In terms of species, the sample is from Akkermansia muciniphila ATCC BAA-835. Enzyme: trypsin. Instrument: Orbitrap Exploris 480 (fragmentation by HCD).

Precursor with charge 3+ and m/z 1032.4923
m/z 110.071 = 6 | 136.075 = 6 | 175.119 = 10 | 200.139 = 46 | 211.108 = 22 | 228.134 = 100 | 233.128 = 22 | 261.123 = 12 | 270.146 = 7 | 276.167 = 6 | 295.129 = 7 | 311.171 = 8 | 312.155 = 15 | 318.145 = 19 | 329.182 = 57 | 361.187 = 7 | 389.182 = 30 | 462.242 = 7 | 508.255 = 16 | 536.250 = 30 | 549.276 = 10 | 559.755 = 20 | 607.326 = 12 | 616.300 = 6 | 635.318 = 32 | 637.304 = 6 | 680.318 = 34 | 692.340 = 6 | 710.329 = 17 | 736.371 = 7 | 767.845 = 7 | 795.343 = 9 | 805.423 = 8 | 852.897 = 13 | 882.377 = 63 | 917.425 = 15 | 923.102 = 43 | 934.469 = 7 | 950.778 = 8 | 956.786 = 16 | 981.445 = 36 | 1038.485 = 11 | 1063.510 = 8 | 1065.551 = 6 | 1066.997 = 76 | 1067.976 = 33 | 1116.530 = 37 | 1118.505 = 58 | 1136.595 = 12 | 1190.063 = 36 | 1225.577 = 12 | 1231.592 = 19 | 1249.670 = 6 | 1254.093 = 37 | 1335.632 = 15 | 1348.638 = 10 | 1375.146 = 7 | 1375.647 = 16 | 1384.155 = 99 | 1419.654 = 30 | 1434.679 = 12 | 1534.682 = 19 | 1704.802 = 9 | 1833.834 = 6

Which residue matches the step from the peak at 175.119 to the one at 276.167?
The gap amounts to 101.048; the matching residue is threonine (T) at residue mass 101.048.

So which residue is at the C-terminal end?
R, that is, arginine.

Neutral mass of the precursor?
(m/z − 1.00728) × 3 = 3094.455 Da.

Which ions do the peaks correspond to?
175.12: y1, 276.17: y2, 462.24: y3, 549.28: y4, 680.32: y5, 795.34: y6, 882.38: y7, 981.45: y8, 1118.51: y9, 559.76: y9(2+), 1231.59: y10, 616.30: y10(2+), 1419.65: y12, 710.33: y12(2+), 1534.68: y13, 767.85: y13(2+), 1704.80: y15, 852.90: y15(2+), 1833.83: y16, 917.43: y16(2+), 1038.49: y18(2+), 1067.00: y19(2+), 1116.53: y20(2+), 1190.06: y21(2+), 1225.58: y22(2+), 1254.09: y23(2+), 1335.63: y24(2+), 1384.16: y25(2+), 923.10: y25(3+), 1434.68: y26(2+), 956.79: y26(3+), 228.13: b2, 329.18: b3, 1375.15: y25-H2O(2+), 1375.65: y25-NH3(2+), 211.11: b2-NH3, 311.17: b3-H2O, 312.16: b3-NH3, 200.14: a2, 233.13: PY-CO internal, 261.12: PY internal, 318.15: PYG internal, 389.18: PYGA internal, 536.25: PYGAF internal, 635.32: PYGAFV internal, 110.07: immonium H, 136.08: immonium Y

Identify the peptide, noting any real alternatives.
  NLTPYGAFVGLEEGIDGMIHVSDMSWTR (high, 99%)